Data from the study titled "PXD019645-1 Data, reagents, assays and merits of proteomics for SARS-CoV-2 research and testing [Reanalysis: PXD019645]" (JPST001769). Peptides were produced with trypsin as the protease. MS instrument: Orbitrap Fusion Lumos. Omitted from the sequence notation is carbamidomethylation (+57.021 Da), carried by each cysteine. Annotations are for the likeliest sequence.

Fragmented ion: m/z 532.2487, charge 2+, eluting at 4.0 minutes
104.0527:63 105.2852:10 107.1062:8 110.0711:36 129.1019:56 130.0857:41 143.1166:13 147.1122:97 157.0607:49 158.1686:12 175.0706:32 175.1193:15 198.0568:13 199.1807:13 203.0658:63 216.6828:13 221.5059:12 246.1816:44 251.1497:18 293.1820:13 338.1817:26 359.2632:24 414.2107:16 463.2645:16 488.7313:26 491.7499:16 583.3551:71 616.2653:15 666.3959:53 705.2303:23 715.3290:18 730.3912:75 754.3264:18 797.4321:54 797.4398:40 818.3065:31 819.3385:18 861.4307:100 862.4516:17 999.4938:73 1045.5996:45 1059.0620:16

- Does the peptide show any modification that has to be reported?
  Reportable modification: yes; oxidation on M4.

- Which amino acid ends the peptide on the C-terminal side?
  The residue is lysine (K).

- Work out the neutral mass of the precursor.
  Mass (neutral) 1062.483 Da, computed as (m/z − 1.00728) × 2.

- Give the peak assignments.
  y1 +K = 147.1122, y2 +V = 246.1816, y3 +L = 359.2632, y5 +SH = 583.3551, y6 +M(+15.99) = 730.3912, y7 +M = 861.4307, y8 2+ +D = 488.7313, b2 +SD = 203.0658, b6 = 705.2303, y1-H2O = 129.1019, y1-NH3 = 130.0857, y6-CH4SO = 666.3959, y7-CH4SO = 797.4321, a2 = 175.0706, int HL = 251.1497, int SHL = 338.1817, Imm-M = 104.0527, Imm-H = 110.0711

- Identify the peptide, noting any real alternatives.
  1. SDMM(+15.99)SHLVK - almost certain

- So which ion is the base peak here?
  You are looking at y7 at m/z 861.4307, which corresponds to the last 7 residues (MMSHLVK), charge 1+.

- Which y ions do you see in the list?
  y1, y2, y3, y5, y6, y7 and y8.

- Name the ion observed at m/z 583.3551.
  m/z: 583.3551 | Ion: y5 | Description: the last 5 residues (SHLVK), charge 1+